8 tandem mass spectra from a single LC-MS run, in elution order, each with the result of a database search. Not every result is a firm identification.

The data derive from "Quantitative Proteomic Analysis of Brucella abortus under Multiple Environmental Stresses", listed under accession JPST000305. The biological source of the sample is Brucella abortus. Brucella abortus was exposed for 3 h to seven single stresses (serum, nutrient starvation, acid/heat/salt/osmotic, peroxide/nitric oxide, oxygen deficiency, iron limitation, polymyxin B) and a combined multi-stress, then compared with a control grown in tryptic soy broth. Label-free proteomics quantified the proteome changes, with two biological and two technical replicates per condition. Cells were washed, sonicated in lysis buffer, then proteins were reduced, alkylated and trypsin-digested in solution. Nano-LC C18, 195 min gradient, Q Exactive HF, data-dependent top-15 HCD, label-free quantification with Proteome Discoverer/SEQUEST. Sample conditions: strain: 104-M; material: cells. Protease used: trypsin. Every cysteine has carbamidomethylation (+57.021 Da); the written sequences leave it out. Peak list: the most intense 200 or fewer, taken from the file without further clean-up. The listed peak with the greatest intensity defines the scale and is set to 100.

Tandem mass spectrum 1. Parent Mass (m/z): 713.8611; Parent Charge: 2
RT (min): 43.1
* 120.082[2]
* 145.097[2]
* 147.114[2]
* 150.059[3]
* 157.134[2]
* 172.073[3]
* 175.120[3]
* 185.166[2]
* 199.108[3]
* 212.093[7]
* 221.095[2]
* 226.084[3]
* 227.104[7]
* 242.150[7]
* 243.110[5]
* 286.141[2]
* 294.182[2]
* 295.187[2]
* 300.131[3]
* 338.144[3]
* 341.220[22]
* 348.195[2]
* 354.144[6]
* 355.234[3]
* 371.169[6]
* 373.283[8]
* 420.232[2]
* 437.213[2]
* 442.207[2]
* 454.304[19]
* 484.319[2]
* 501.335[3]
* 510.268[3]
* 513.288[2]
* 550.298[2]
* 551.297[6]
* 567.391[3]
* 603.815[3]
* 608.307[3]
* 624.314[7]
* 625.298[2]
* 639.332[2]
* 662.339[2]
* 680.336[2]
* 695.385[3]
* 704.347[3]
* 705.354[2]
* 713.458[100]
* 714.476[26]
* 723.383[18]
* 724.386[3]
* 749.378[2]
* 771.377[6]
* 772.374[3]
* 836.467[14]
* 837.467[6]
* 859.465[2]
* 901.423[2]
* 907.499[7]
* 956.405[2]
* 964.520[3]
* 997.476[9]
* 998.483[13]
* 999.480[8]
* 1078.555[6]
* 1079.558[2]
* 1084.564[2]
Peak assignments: 150.06: y1 +M, 221.10: y2 +A, 704.35: y7, 510.27: b5, 624.31: b6 +N, 723.38: b7 +V, 836.47: b8 +I, 907.50: b9 +A, 964.52: b10 +G, 1078.56: b11 +N, 603.82: b12++ +Q, 639.33: b13++ +A, 145.10: a2, 695.39: a7, 242.15: int(IAG), 243.11: int(AGN), 300.13: int(GNQ), 341.22: int(VIAG), 371.17: int(AGNQ), 705.35: y7 isotope, 724.39: b7 isotope, 837.47: b8 isotope, 1079.56: b11 isotope
First choice: TASLHNVIAGNQAM
Estimated probability: 0.99
Calculated monoisotopic mass: 1425.7034 Da; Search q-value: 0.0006

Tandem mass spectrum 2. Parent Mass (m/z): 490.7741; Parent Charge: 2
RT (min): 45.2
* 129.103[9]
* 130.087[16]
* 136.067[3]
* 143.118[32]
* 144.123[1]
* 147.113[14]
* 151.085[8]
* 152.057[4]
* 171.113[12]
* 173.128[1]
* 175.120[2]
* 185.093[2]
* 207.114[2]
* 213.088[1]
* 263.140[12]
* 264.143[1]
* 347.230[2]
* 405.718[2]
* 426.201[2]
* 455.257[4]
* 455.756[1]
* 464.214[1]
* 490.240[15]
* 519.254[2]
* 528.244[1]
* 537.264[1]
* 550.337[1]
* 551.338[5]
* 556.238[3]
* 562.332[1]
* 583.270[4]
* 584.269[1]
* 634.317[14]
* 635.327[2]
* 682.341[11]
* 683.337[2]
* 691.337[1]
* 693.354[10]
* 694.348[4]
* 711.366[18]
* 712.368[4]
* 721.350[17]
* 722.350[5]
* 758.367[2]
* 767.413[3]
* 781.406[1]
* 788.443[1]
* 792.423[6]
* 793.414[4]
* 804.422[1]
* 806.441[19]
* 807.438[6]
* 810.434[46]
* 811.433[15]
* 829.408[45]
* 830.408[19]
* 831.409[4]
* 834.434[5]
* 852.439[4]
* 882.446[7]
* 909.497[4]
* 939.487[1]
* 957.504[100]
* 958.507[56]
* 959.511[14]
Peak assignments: 147.11: y1 +K, 347.23: y3 +SL, 711.37: y6 +NLD[+21.9819], 810.43: y7 +V, 405.72: y7++, 909.50: y8 +V, 455.26: y8++, 171.11: b2 +AV, 634.32: b6, 721.35: b7 +S, 834.43: b8 +L, 129.10: y1-H2O, 130.09: y1-NH3, 693.35: y6-H2O, 792.42: y7-H2O, 793.41: y7-NH3, 143.12: a2, 806.44: a8, 464.21: int(VNLD[+21.9819]), 144.12: a2 isotope, 455.76: y8++ isotope, 712.37: y6 isotope, 722.35: b7 isotope, 807.44: a8 isotope, 811.43: y7 isotope
First choice: AVVNLDSLK + a sodium ion in place of a proton (+21.982 Da) (site open)
Estimated probability: 0.90

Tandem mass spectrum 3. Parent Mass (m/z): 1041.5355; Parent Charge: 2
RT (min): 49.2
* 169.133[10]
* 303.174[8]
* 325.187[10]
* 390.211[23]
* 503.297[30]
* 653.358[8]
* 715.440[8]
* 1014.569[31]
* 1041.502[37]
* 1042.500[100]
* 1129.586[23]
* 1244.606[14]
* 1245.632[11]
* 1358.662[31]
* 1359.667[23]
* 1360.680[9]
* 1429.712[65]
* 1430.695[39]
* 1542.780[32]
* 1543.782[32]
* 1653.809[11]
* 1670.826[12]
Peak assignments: 303.17: y3 +GAR, 390.21: y4 +S, 503.30: y5 +I, 715.44: y7 +LV, 1014.57: y11, 1129.59: y12 +N[+0.9840], 1244.61: y13 +D, 1358.66: y14 +N, 1429.71: y15 +A, 1542.78: y16 +I, 1670.83: y17 +Q, 653.36: b7, 1653.81: y17-NH3, 325.19: int(PVQ), 1359.67: y14 isotope, 1360.68: y14 2nd isotope, 1543.78: y16 isotope
First choice: ASGPVQIANDN[+0.9840]GGGQLVISGAR
Estimated probability: 0.99
Calculated monoisotopic mass: 2081.0501 Da; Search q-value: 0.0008

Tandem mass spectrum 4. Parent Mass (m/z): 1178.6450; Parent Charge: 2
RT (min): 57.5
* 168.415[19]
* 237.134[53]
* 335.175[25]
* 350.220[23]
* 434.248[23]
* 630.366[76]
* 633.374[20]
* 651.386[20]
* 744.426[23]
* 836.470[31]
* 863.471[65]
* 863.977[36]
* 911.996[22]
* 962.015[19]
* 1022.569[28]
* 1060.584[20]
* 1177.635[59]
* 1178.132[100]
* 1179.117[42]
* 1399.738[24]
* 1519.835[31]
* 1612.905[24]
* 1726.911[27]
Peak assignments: 335.18: y3 +MGK, 434.25: y4 +V, 630.37: y6 +PV, 1060.58: y20++, 237.13: b2 +VH, 350.22: b3 +L, 651.39: b6 +SLT, 836.47: b8 +AN, 1399.74: b13, 1726.91: b16 +IVN[+0.9840], 962.02: b18++ +PV, 633.37: b6-H2O
First choice: VHLSLTANPSHLEIVN[+0.9840]PVVMGK
Estimated probability: 0.45
Alternative assignments: VHLSLTANPSHLEIVNPVVMGK as its M+1 isotope, 0.40
The 1 Da shift has two readings: isotope or deamidation.

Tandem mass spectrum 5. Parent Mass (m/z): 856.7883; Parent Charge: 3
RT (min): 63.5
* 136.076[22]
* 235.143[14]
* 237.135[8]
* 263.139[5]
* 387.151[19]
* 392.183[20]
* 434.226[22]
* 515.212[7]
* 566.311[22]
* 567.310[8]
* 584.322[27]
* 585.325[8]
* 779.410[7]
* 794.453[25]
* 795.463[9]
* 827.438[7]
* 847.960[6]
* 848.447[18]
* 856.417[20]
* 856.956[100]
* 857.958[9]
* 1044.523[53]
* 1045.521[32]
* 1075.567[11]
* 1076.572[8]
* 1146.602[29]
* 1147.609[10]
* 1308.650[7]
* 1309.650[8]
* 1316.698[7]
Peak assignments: 434.23: y4, 1075.57: y10, 1146.60: y11 +A, 1316.70: y13 +GI, 237.14: b2 +HV, 584.32: b5 +FTV, 794.45: b7 +PI, 1308.65: b13, 566.31: b5-H2O, 387.15: int(PSSD), 515.21: int(PSSDAG), 567.31: b5-H2O isotope, 585.33: b5 isotope, 795.46: b7 isotope, 1076.57: y10 isotope, 1147.61: y11 isotope, 1309.65: b13 isotope
First choice: HVFTVPIPSSDAGIANTELALSAEK as its M+1 isotope
Estimated probability: 0.90
Calculated monoisotopic mass: 2566.3279 Da; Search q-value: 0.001

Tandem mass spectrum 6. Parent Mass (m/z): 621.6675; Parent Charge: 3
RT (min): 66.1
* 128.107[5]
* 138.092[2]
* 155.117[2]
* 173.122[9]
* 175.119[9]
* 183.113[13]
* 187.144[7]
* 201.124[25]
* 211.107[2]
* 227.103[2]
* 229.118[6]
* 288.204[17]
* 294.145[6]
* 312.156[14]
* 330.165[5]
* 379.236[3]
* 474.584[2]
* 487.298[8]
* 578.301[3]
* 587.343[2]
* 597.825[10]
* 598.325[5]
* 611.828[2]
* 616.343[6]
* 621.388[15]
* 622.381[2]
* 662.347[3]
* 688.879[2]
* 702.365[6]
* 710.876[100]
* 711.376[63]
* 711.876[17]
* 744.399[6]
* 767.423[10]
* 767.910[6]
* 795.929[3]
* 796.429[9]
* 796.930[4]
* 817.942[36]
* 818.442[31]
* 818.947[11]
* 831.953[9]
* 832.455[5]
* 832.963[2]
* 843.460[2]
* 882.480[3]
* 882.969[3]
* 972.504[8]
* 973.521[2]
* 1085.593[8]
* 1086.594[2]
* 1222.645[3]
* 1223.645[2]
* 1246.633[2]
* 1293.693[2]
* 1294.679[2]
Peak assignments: 175.12: y1 +R, 487.30: y4 +LAQ, 616.34: y5 +E, 744.40: y6 +Q, 662.35: y11++, 710.88: y12++ +P, 767.42: y13++ +I, 817.94: y14++ +T, 229.12: b2 +EV, 330.17: b3 +T, 702.37: y12-NH3++, 211.11: b2-H2O, 312.16: b3-H2O, 201.12: a2, 711.38: y12++ isotope, 711.88: y12++ 2nd isotope, 818.44: y14++ isotope, 818.95: y14++ 2nd isotope
First choice: EVTIPETITLQELAQR with a sodium ion in place of a proton (+21.982 Da); the site is not settled
Estimated probability: 0.90

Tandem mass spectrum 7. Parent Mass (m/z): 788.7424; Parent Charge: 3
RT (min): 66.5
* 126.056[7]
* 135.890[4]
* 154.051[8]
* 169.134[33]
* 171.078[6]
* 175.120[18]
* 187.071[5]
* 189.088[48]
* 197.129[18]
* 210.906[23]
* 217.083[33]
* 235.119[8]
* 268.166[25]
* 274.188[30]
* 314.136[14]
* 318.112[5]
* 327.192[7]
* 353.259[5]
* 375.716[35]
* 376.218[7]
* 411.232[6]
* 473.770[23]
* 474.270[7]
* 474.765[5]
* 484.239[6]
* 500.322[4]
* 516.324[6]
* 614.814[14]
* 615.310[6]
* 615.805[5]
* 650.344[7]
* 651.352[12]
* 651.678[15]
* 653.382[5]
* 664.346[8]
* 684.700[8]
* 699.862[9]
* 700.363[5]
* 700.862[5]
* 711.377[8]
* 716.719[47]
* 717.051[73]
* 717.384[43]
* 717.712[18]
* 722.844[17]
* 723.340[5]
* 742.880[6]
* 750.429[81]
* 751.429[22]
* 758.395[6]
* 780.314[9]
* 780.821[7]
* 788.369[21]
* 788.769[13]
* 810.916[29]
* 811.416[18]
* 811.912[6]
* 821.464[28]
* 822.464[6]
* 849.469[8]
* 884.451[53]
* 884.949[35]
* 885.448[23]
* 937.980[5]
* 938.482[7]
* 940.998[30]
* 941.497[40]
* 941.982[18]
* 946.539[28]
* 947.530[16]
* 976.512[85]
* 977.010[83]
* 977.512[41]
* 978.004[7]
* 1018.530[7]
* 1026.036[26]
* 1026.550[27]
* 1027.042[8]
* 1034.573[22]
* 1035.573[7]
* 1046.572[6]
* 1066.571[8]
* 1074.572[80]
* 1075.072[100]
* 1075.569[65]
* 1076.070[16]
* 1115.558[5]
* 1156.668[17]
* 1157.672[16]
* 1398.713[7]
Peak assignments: 175.12: y1 +R, 274.19: y2 +V, 516.32: y4 +IE, 653.38: y5 +H, 327.19: y5++, 750.43: y6 +P, 375.72: y6++, 821.46: y7 +A, 411.23: y7++, 1034.57: y9 +NV, 810.92: y14++, 884.45: y15++ +F, 941.00: y16++ +L, 976.51: y17++ +A, 1026.04: y18++ +V, 1074.57: y19++ +P, 716.72: y19+++, 217.08: b2 +SE, 314.14: b3 +P, 484.24: b5 +VA, 722.84: b13++, 189.09: a2, 169.13: int(PV-CO), 197.13: int(PV), 235.12: int(PH), 268.17: int(PVA), 376.22: y6++ isotope, 717.05: y19+++ isotope, 717.38: y19+++ 2nd isotope, 717.71: y19+++ 3rd isotope, 723.34: b13++ isotope, 751.43: y6 isotope, 811.42: y14++ isotope, 811.91: y14++ 2nd isotope, 822.46: y7 isotope, 884.95: y15++ isotope, 885.45: y15++ 2nd isotope, 941.50: y16++ isotope, 977.01: y17++ isotope, 977.51: y17++ 2nd isotope, 1035.57: y9 isotope, 1075.07: y19++ isotope, 1075.57: y19++ 2nd isotope, 1076.07: y19++ 3rd isotope
First choice: SEPVALFHQALDNVAPHIEVR with a sodium ion in place of a proton (+21.982 Da) (unlocalised)
Estimated probability: 0.90

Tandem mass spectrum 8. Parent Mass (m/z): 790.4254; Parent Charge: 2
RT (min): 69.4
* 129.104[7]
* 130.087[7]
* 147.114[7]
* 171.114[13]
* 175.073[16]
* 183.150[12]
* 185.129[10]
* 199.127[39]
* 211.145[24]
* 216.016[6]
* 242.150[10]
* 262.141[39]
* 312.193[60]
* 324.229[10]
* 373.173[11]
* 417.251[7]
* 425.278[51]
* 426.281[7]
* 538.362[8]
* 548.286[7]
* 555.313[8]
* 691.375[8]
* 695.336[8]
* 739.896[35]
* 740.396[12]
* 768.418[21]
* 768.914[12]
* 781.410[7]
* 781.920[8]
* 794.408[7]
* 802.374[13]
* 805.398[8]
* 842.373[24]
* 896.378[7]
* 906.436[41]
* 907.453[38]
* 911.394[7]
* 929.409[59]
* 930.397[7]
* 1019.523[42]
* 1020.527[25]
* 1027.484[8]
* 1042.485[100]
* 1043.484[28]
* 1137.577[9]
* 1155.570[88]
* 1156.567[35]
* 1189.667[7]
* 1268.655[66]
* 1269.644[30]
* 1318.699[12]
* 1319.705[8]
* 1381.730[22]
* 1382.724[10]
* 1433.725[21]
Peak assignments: 147.11: y1 +K, 262.14: y2 +D, 842.37: y8, 929.41: y9 +S, 1042.49: y10 +L, 1155.57: y11 +I, 1268.66: y12 +L, 1381.73: y13 +I, 691.38: y13++, 739.90: y14++ +P, 312.19: b3 +TPI, 425.28: b4 +L, 538.36: b5 +I, 1318.70: b13, 1433.73: b14 +D, 129.10: y1-H2O, 130.09: y1-NH3, 911.39: y9-H2O, 1137.58: y11-H2O, 171.11: a2, 781.41: precursor-H2O++, 781.92: precursor-NH3++, 183.15: int(PI-CO), 211.15: int(PI), 242.15: int(AGI), 324.23: int(PIL), 426.28: b4 isotope, 740.40: y14++ isotope, 1043.48: y10 isotope, 1156.57: y11 isotope, 1319.71: b13 isotope, 1382.72: y13 isotope
First choice: TPILILSGMAGIEDK and a sodium ion in place of a proton (+21.982 Da), position not fixed by the fragments
Estimated probability: 0.90